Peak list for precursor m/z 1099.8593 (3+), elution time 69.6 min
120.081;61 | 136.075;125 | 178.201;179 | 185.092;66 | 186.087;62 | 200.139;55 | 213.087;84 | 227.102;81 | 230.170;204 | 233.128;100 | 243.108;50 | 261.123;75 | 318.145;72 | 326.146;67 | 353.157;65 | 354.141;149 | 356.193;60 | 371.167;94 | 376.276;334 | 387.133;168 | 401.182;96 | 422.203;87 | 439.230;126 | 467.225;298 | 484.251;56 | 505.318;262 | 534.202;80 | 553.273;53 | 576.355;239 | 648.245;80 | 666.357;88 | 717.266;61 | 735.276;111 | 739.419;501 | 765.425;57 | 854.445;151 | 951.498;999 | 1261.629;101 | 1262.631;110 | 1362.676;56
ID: QGANIVSLPEC(cam)FNSPYGTTYFPDYAEK(tmt) (prob. 90%)
PTMs: carbamidomethylation on C11 and a TMT 6/10/11-plex tag on K27 | Calculated mass: 3296.5539 Da | Mass error: +0.7 ppm | Share of listed intensity explained: 86% | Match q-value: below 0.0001 | Source protein: Omega-amidase NIT2 (Nit2, Q9JHW2) | Protein positions: 34-60 | Species: Mus musculus | Residues whose order the peaks leave open: Q1-G2, A3-N4, V6-T18, Y20-F21
What each peak is:
mz,ion
376.276,y_1
505.318,y_2
576.355,y_3
739.419,y_4
854.445,y_5
951.498,y_6
1261.629,y_8
1362.676,y_9
186.087,b_2
371.167,b_4
484.251,b_5
353.157,b_4-18
354.141,b_4-17
467.225,b_5-17
765.425,b_8-18
185.092,internal-SP
213.087,internal-PD
227.102,internal-PE
233.128,internal-PY-28
243.108,internal-GAN
261.123,internal-PY
318.145,internal-PYG
356.193,internal-GANI
387.133,internal-PEC(cam)
534.202,internal-PEC(cam)F
648.245,internal-PEC(cam)FN
735.276,internal-PEC(cam)FNS
120.081,imm. F
136.075,imm. Y
230.170,tag ion
1262.631,y_8 13C

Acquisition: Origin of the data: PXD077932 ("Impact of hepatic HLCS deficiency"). Origin (species): Mus musculus. The sample: run type: fraction series; material: liver; genotype: Hlcs floxed; time: 24 h fasted; tmt mix: eGFP-injected control and iCre-injected Hlcs liver knockout; fraction: 13. Protein digestion was performed with trypsin. Instrument and fragmentation method: Orbitrap Fusion Lumos, HCD.